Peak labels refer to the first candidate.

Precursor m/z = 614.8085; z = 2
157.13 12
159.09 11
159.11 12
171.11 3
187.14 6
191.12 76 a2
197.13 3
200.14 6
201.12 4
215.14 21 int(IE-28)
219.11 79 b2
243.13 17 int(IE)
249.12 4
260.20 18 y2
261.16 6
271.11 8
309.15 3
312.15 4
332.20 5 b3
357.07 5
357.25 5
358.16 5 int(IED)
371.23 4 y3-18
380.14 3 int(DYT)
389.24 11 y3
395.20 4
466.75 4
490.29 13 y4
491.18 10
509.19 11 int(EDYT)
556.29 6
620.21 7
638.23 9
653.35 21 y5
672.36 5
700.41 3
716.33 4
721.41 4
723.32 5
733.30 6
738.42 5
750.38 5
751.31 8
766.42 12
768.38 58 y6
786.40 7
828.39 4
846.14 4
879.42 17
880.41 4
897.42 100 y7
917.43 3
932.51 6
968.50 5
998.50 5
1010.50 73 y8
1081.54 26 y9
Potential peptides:
* FAIEDYTEIK | near certain
Modifications: none
Calculated monoisotopic mass: 1227.6023 Da
Precursor mass error: +0.1 ppm
Matched intensity: 69%
Bond coverage: 8 of 9
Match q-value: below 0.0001
Taxon: Aquifex aeolicus
Observed mass: 1227.602 Da

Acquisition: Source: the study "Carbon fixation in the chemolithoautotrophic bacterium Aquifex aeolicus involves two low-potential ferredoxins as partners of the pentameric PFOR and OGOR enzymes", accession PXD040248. The sample under study is from Aquifex aeolicus. Sample conditions: strain: VF5; material: cells; medium: SME mineral medium with H2/CO2 and thiosulfate; time: late exponential phase; extract: soluble fraction. Digestion was done with trypsin. Run on Q Exactive, fragmented with HCD.